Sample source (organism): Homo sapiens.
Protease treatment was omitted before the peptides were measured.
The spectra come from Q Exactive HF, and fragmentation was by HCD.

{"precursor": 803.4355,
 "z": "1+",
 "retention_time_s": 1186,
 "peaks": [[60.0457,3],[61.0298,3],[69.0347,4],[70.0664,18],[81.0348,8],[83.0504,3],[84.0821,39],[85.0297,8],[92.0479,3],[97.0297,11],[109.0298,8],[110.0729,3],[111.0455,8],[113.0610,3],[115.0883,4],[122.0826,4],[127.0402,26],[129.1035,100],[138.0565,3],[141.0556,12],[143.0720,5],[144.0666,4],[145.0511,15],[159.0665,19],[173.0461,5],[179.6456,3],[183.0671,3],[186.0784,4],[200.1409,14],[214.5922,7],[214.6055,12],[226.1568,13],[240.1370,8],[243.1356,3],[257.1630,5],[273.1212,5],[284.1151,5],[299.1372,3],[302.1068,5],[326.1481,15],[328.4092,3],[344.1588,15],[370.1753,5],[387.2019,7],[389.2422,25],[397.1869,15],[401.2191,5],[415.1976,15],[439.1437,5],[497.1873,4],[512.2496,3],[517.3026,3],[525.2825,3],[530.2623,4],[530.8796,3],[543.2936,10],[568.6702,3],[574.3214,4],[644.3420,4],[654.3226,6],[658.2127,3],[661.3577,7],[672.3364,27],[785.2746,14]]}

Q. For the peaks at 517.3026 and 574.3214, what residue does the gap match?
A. The interval measures 57.0188 and matches glycine (G), residue mass 57.0215.

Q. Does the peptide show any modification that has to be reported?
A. No modification to report.

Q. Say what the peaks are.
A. y3 at 389.2422 | y5 at 517.3026 | y6 at 574.3214 | y7 at 661.3577 | b5 at 344.1588 | b6 at 415.1976 | b7 at 543.2936 | b8 at 672.3364 | y2-H2O at 243.1356 | b5-H2O at 326.1481 | b6-H2O at 397.1869 | b7-H2O at 525.2825 | b8-H2O at 654.3226 | a2 at 115.0883 | a6 at 387.2019 | a8 at 644.3420 | internal GAK at 257.1630 | internal ASGG at 273.1212 | S immonium at 60.0457 | K-NH3 immonium at 84.0821

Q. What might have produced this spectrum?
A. AASGGAKEL
Confidence in the match: 99%
Alternatives: -

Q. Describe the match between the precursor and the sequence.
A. Calculation gives m/z 803.4258, hence an error of +12.1 ppm.

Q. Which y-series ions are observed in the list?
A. y3, y5, y6 and y7.

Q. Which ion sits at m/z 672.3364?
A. The ion observed at m/z 672.3364 is b8. It represents the first 8 residues (AASGGAKE), charge 1+.